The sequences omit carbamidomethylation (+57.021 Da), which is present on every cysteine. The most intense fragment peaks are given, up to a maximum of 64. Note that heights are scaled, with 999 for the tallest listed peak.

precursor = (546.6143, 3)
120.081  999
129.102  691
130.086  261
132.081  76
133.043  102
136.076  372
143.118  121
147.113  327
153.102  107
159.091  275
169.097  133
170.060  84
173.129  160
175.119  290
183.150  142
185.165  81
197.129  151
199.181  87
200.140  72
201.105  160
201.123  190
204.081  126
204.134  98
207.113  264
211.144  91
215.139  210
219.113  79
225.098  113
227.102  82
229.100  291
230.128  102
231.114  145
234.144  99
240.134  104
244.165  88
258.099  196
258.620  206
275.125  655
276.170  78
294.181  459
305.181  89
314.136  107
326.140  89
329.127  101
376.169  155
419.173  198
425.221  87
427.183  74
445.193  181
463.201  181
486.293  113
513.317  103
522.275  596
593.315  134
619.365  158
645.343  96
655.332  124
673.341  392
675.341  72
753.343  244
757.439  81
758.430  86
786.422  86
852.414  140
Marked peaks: 120.081 = immonium F, 129.102 = y1-H2O, 275.125 = b2, 522.275 = y4, 294.181 = y2, 673.341 = b6, 147.113 = y1, 229.100 = internal PM, 130.086 = y1-NH3, 753.343 = y6, 445.193 = b4-H2O, 463.201 = b4, 201.105 = internal PM-CO, 376.169 = internal PMF, 183.150 = internal PL-CO, 852.414 = y7, 593.315 = y5, 169.097 = internal AP, 655.332 = b6-H2O, 225.098 = internal HS, 133.043 = immonium C(cam), 329.127 = internal CAP, 645.343 = a6, 211.144 = internal PL, 425.221 = y3, 758.430 = a7, 786.422 = b7, 276.170 = y2-H2O
Match: HHSTPLIVCAPMFK 0.99
Modified residues: only the fixed ones | Formula: C74H116N20O18S2 | Calculated mass: 1636.8218 Da | Precursor error: -0.4 ppm | Backbone bonds with an ion: 10 of 13 | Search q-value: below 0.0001 | Taxon: Homo sapiens | Residues whose order the peaks leave open: S3-T4, P5-L6

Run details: Species of origin: Homo sapiens. Conditions of this sample: strain: MO3.13 oligodendroglial cell line; material: cells; treatment: untreated control; medium: DMEM high glucose with 10% FBS. Digestion of the proteins employed trypsin. Note that the data were acquired on Q Exactive with HCD fragmentation.